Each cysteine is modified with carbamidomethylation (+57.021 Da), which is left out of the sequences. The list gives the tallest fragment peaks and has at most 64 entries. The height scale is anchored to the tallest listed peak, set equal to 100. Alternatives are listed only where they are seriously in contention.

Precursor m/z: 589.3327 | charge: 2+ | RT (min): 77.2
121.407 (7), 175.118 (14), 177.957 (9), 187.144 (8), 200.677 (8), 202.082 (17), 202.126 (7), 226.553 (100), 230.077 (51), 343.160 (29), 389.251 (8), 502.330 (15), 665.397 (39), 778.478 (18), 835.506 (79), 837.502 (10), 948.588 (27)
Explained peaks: y1 +R 175.118, y3 +LT 389.251, y4 +I 502.330, y5 +Y 665.397, y6 +I 778.478, y7 +G 835.506, y8 +L 948.588, b2 +ND 230.077, b3 +L 343.160, a2 202.082
Peptide call: NDLGIYILTR
Match confidence: very high
PTMs: none
Formula: C53H88N14O16
Calculated mass: 1176.6503 Da
Intensity explained: 67%
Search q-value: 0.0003
Protein match: Beta-glucosidase (SAMN02745226_00449, A0A1M7S474)
Organism: Fervidobacterium gondwanense
Neutral mass: 1176.651 Da

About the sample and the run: The sample under study is from Fervidobacterium gondwanense DSM 13020. The study asks which enzymes thermophilic Fervidobacterium strains use to degrade feather keratin, comparing cells grown on chicken feather or glucose as sole carbon source. This dataset covers the non-keratinolytic strain F. gondwanense DSM 13020, used as a negative control, with both cellular proteome and exoproteome analysed by label-free shotgun proteomics. Recorded for this sample: strain: DSM 13020; genome: CP126501. The digestion used trypsin. The spectra were recorded on Orbitrap Exploris 480.